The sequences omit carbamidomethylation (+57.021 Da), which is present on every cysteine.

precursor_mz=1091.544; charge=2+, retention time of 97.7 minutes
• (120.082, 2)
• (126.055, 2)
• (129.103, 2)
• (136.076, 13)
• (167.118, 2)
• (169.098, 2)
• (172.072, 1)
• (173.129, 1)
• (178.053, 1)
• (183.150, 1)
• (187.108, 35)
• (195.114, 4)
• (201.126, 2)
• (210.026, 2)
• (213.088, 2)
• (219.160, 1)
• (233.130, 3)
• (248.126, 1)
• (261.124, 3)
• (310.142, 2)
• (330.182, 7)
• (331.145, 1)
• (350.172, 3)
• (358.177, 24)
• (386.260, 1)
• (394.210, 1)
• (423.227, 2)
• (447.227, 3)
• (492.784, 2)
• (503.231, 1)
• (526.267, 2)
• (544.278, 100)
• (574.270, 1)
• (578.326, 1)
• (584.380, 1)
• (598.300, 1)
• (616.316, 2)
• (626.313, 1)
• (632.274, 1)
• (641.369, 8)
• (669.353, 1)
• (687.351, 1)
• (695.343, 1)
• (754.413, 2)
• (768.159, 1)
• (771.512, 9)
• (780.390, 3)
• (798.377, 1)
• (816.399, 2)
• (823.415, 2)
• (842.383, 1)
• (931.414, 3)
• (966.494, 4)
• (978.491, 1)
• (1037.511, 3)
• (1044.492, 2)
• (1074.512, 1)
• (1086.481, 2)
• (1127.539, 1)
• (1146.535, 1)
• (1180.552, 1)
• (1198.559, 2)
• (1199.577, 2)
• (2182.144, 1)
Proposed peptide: ALGCTLAEDLTAPDPLPPYPA - very high, 99%
Mods: only the fixed ones
Elemental formula: C98H152N22O32S
Monoisotopic mass: 2181.0664 Da
Backbone bonds with an ion: 12 of 20
Termini: one end was not made by the enzyme
Fragment matches: 187.108 -> y2, 350.172 -> y3, 447.227 -> y4, 544.278 -> y5, 754.413 -> y7, 966.494 -> y9, 503.231 -> b5, 616.316 -> b6, 687.351 -> b7, 816.399 -> b8, 931.414 -> b9, 1044.492 -> b10, 169.098 -> y2-H2O, 167.118 -> b2-H2O, 598.300 -> b6-H2O, 798.377 -> b8-H2O, 1127.539 -> b11-H2O, 1198.559 -> b12-H2O, 195.114 -> internal-PP, 213.088 -> internal-PD, 233.130 -> internal-PY-CO, 261.124 -> internal-PY, 310.142 -> internal-PDP, 331.145 -> internal-LGC, 358.177 -> internal-PPY, 423.227 -> internal-PDPL, 136.076 -> Y immonium

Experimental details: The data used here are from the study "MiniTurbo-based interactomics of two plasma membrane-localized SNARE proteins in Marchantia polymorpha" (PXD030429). This one is from Marchantia polymorpha. Digest: trypsin. Acquired on Q Exactive with HCD.